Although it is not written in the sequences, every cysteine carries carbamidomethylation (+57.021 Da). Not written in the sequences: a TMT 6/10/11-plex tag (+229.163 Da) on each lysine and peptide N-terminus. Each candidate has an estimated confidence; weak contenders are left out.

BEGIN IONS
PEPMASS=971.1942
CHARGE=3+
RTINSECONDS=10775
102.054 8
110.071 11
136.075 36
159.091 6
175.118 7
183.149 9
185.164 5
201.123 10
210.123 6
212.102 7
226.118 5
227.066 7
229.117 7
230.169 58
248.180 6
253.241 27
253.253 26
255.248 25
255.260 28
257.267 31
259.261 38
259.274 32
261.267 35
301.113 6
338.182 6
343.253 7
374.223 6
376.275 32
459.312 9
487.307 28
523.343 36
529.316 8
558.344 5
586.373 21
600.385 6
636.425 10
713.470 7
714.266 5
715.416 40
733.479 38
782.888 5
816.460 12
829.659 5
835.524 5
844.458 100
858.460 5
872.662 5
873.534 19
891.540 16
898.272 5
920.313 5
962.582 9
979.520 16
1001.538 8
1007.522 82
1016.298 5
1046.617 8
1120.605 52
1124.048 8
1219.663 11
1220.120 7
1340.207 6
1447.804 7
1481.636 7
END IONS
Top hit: SGIVEEYLVEDGQTVTAGTPLFK
Assignment confidence: 99%
Next best: none in contention
Theoretical neutral mass: 2910.5632 Da
Precursor mass error: -0.8 ppm
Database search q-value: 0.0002
Source protein: Dihydrolipoyllysine-residue succinyltransferase component of 2-oxoglutarate dehydrogenase complex, mitochondrial (MGAL_10B054022, A0A8B6D685)
Ion assignments: 376.275 is y1, 523.343 is y2, 636.425 is y3, 733.479 is y4, 891.540 is y6, 962.582 is y7, 374.223 is b2, 487.307 is b3, 586.373 is b4, 715.416 is b5, 844.458 is b6, 1007.522 is b7, 1120.605 is b8, 1219.663 is b9, 873.534 is y6-H2O, 459.312 is a3, 816.460 is a6, 979.520 is a7, 201.123 is internal TV, 229.117 is internal VE, 301.113 is internal DGQ, 102.054 is imm E, 136.075 is imm Y, 230.169 is cleaved tag

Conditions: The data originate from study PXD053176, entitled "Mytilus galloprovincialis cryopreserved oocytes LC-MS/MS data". Sample organism: Mytilus galloprovincialis. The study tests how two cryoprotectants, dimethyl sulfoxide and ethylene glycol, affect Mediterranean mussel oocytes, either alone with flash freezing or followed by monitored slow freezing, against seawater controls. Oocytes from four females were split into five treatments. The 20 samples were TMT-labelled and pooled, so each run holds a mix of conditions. Conditions of this sample: material: oocytes; multiplexed conditions: seawater control, DMSO 1.5 M, ethylene glycol 1.5 M, each cryoprotectant with flash freezing or monitored slow freezing; fraction: 5. Enzyme used for proteolysis: trypsin. MS instrument: LTQ Orbitrap Elite.